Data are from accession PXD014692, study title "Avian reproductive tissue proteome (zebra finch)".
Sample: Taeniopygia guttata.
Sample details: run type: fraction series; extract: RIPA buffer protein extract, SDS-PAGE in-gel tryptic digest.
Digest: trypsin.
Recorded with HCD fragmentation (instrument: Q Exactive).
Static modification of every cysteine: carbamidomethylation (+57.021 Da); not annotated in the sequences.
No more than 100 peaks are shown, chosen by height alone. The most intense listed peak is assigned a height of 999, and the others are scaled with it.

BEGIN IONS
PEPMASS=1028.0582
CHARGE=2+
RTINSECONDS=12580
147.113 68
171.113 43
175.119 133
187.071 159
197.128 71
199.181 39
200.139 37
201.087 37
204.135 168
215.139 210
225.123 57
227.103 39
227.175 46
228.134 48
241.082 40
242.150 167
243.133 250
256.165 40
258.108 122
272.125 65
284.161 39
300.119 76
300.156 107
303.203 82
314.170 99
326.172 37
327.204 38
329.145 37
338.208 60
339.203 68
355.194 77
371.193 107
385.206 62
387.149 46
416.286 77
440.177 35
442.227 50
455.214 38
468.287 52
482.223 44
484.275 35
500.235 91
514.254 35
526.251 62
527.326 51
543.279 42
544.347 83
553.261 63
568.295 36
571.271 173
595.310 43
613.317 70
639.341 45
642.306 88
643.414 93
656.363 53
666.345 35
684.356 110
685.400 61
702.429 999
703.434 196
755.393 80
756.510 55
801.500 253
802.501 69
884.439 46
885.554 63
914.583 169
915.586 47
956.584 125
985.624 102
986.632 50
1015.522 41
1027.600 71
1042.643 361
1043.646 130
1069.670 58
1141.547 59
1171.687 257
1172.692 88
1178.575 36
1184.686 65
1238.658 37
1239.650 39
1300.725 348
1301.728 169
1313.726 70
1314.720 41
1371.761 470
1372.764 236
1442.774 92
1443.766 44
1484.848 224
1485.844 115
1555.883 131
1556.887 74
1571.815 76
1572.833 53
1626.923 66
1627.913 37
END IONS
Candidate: GELEAALAEEGALVPFGLLR, 99%
Modified residues: none
Calculated monoisotopic mass: 2054.1048 Da
Precursor mass error: -1.4 ppm
Organism: Taeniopygia guttata
Neutral mass: 2054.102 Da
Peak annotations:
internal GL: 171.113
y1: 175.119
b2: 187.071
internal VP: 197.128
internal LL-28: 199.181
internal EA: 201.087
internal EL-28: 215.139
internal EL-18: 225.123
internal LL: 227.175
internal GAL: 242.150
internal EL: 243.133
internal AAL: 256.165
internal EGA: 258.108
internal EAA: 272.125
b3: 300.156
internal LEA: 314.170
internal AALA: 327.204
internal EGAL: 371.193
internal LEAA: 385.206
internal AEEG: 387.149
b5-18: 482.223
b5: 500.235
a6: 543.279
b6-18: 553.261
b6: 571.271
a7: 656.363
b7-18: 666.345
b7: 684.356
y6-17: 685.400
y6: 702.429
y6 M+1: 703.434
b8: 755.393
y7: 801.500
y7 M+1: 802.501
b9: 884.439
y8: 914.583
y8 M+1: 915.586
y9: 985.624
y9 M+1: 986.632
y10: 1042.643
y10 M+1: 1043.646
b12: 1141.547
y11: 1171.687
y11 M+1: 1172.692
y12: 1300.725
y12 M+1: 1301.728
y13: 1371.761
y13 M+1: 1372.764
y14: 1484.848
y14 M+1: 1485.844
y15: 1555.883
y15 M+1: 1556.887
y16: 1626.923
y16 M+1: 1627.913